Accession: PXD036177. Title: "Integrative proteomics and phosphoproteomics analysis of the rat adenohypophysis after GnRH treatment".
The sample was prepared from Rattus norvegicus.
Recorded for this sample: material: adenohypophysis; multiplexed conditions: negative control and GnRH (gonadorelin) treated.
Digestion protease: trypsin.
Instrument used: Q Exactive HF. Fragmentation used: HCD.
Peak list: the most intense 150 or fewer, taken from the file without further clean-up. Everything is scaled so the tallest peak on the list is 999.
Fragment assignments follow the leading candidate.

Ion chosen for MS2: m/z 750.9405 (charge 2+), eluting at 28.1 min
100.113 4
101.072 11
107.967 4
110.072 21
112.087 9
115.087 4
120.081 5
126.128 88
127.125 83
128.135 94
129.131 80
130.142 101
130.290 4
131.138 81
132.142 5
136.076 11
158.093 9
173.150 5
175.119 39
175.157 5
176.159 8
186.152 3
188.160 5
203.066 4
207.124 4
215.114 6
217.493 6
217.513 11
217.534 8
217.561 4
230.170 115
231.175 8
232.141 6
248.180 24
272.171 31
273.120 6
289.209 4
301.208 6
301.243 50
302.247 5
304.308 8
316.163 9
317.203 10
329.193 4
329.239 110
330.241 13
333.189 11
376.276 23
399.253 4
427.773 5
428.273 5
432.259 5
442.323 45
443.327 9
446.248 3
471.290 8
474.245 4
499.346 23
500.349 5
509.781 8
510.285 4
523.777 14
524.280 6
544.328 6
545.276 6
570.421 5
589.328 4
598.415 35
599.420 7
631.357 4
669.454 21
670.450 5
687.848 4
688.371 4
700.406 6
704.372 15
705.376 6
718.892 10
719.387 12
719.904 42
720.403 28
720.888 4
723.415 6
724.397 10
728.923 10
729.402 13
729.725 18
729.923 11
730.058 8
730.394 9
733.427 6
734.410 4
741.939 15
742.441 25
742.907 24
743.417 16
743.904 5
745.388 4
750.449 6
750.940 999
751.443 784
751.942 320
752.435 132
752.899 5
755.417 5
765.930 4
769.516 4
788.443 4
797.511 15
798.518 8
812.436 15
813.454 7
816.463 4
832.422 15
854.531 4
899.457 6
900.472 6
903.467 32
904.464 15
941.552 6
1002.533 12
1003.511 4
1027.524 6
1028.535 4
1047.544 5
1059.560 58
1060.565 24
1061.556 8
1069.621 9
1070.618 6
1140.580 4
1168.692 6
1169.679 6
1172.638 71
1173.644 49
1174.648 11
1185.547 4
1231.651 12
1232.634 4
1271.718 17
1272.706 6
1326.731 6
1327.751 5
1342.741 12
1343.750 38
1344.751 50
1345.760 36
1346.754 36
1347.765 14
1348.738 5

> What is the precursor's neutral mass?
1499.866 Da [(m/z − 1.00728) × 2].

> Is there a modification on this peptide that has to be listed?
Yes, it has a TMT 6/10/11-plex tag on the N-terminus.

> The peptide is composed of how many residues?
13 residues in total.

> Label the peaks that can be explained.
| m/z | ion |
|---|---|
| 175.12 | y1 +R |
| 232.14 | y2 +G |
| 333.19 | y3 +T |
| 432.26 | y4 +V |
| 704.37 | y7 +GSQ |
| 832.42 | y8 +Q |
| 903.47 | y9 +A |
| 1002.53 | y10 +V |
| 1059.56 | y11 +G |
| 1172.64 | y12 +I |
| 329.24 | b1 +(+229.16)-V |
| 442.32 | b2 +I |
| 499.35 | b3 +G |
| 598.42 | b4 +V |
| 669.45 | b5 +A |
| 797.51 | b6 +Q |
| 854.53 | b7 +G |
| 1069.62 | b9 +SQ |
| 1168.69 | b10 +V |
| 158.09 | y1-NH3 |
| 215.11 | y2-NH3 |
| 316.16 | y3-NH3 |
| 301.24 | a1 |
| 570.42 | a4 |
| 769.52 | a6 |
| 741.94 | parent-H2O++ |
| 750.94 | parent++ |
| 273.12 | QGS internal |
| 101.07 | Q immonium |
| 112.09 | R-NH3 immonium |
| 230.17 | cleaved tag |
| 126.13 | reporter |
| 127.13 | reporter |
| 128.14 | reporter |
| 129.13 | reporter |
| 130.14 | reporter |
| 131.14 | reporter |
| 132.14 | reporter isotope |
| 231.18 | cleaved tag isotope |
| 302.25 | a1 isotope |
| 330.24 | b1 isotope |
| 443.33 | b2 isotope |
| 500.35 | b3 isotope |
| 599.42 | b4 isotope |
| 705.38 | y7 isotope |
| 742.44 | parent-H2O++ isotope |
| 751.44 | parent++ isotope |
| 751.94 | parent++ 2nd isotope |
| 798.52 | b6 isotope |
| 904.46 | y9 isotope |
| 1060.57 | y11 isotope |
| 1070.62 | b9 isotope |
| 1173.64 | y12 isotope |
| 1174.65 | y12 2nd isotope |

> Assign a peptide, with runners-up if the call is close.
  (+229.16)-VIGVAQGSQVTGR | confident

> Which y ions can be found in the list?
y1, y2, y3, y4, y7, y8, y9, y10, y11 and y12.

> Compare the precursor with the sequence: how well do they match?
The expected m/z is 750.9384, making the error +2.8 ppm.